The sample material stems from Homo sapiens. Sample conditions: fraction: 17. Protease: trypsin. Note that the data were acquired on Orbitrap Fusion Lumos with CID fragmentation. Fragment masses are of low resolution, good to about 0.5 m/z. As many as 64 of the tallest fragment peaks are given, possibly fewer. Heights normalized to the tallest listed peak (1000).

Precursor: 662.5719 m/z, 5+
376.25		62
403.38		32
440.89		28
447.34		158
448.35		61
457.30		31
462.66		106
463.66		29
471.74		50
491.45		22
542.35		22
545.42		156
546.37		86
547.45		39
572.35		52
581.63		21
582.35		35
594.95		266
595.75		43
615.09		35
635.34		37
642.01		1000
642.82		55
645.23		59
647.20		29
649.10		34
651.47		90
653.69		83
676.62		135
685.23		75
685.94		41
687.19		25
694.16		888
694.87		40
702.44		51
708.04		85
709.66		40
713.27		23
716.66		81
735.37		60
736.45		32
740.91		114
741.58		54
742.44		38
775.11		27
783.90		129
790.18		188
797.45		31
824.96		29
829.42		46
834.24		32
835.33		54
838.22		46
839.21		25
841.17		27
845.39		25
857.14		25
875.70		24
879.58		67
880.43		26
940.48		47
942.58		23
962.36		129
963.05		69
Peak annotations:
m/z 694.16: y11++
m/z 594.95: b10++
m/z 790.18: y17+++
m/z 447.34: y2+
m/z 545.42: b9++
m/z 676.62: b11++
m/z 962.36: b14++
m/z 783.90: b13++ or y17-H2O+++
m/z 740.91: y16+++
m/z 708.04: y15+++
m/z 653.69: y14+++
m/z 376.25: y1+
m/z 448.35: y2+ M+1
m/z 829.42: b7+
m/z 942.58: b8+
Proposed peptides:
1. [TMT6plex]-ATGSPVSIFVYDVK[TMT6plex]PGAEEQTQVAK[TMT6plex] - almost certain
Modified residues: a TMT 6/10/11-plex tag on the N-terminus, a TMT 6/10/11-plex tag on K14 and a TMT 6/10/11-plex tag on K25; Elemental formula: C141[13C]12H245N32[15N]3O45; Calculated monoisotopic mass: 3307.8272 Da; Precursor error: -1.2 ppm; Explained intensity: 45%; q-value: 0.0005; Neutral mass: 3307.823 Da; Order taken from the database: A1-S7, D12-K14, P15-V23